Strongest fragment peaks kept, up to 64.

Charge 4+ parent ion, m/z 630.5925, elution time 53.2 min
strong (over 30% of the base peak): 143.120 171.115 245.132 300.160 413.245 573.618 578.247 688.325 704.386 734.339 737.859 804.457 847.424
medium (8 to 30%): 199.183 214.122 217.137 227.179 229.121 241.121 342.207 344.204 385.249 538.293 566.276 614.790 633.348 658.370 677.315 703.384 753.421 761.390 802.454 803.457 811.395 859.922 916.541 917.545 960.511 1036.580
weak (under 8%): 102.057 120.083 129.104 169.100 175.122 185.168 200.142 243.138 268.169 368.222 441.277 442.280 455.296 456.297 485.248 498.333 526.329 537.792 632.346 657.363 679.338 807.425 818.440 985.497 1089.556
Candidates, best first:
  VNITKDDVESSWSGVRPLIFEK (45%)
Annotation: 120.08 = F immonium, 214.12 = b2, 657.36 = y11-18^2+, 753.42 = y13^2+, 807.43 = y21^3+

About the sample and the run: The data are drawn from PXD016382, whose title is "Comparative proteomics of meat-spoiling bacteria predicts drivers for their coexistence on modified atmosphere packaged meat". Proteins were cut into peptides with trypsin. Instrument: Q Exactive HF-X, HCD.